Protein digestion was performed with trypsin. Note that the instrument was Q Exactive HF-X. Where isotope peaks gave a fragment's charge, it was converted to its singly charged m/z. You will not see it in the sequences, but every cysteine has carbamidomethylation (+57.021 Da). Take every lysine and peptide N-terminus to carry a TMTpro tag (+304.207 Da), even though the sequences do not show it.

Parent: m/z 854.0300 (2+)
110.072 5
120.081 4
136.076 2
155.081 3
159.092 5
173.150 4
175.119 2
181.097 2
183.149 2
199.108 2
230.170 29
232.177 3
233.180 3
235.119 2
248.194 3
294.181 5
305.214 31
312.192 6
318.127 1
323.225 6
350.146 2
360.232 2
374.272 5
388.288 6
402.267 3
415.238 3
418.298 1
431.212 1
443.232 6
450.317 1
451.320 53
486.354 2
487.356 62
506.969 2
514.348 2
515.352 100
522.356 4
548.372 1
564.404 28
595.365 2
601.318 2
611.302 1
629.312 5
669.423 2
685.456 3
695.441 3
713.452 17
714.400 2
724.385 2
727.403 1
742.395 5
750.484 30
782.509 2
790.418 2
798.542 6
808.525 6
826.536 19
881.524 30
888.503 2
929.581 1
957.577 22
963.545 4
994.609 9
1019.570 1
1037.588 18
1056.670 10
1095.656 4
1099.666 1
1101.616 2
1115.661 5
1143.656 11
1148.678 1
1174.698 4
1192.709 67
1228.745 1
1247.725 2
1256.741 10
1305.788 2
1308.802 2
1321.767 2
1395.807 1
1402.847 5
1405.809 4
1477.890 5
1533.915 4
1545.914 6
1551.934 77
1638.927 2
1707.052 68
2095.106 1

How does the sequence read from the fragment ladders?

Converting the precursor at m/z 854.0300 (2+) to neutral mass gives 1706.045 Da.

From a start of water plus a proton (19.018), the y ions read from the C-terminal end:
y1 451.320: +432.302 = K(+304.21)
y2 564.404: +113.084 = L/I
y3 750.484: +186.080 = W
y4 881.524: +131.040 = M
y5 994.609: +113.085 = L/I
y6 1095.656: +101.047 = T
y7 1192.709: +97.053 = P
y8 1305.788: +113.079 = L/I
From the last y ion to the intact peptide (MH+): 401.26 = P with the terminal +304.21

b series from the N-terminal end, starting value H+ (1.007):
b1 402.267: +401.260 = P with the terminal +304.21
b2 515.352: +113.085 = L/I
b4 713.452: +198.100 = possibly P + T
b5 826.536: +113.084 = L/I
b6 957.577: +131.041 = M
b7 1143.656: +186.079 = W
b8 1256.741: +113.085 = L/I
(MH+ - H2O) less the final b ion: 432.30 = K(+304.21)

The assignment is PIPTIMWLK, and calculation gives its mass as 1706.045 Da. Caveat: nothing in these steps tells L from I.

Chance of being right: 99%
Interpreted peaks:
imm(W): 159.092
int(PT-H2O): 181.097
int(PT): 199.108
int(IPT-H2O): 294.181
intact tag: 305.214
int(IPT): 312.192
int(MW): 318.127
a1: 374.272
b1: 402.267
int(IMW): 431.212
int(PTIM): 443.232
y1: 451.320
a2: 487.356
b2: 515.352
y2: 564.404
int(PTIMW): 629.312
a4: 685.456
b4-H2O: 695.441
b4: 713.452
int(PTIMWL): 742.395
y3: 750.484
a5: 798.542
b5-H2O: 808.525
b5: 826.536
y4: 881.524
a6: 929.581
b6: 957.577
y5: 994.609
y6: 1095.656
a7: 1115.661
b7: 1143.656
y7-H2O: 1174.698
y7: 1192.709
a8: 1228.745
b8: 1256.741
y8: 1305.788
parent: 1707.052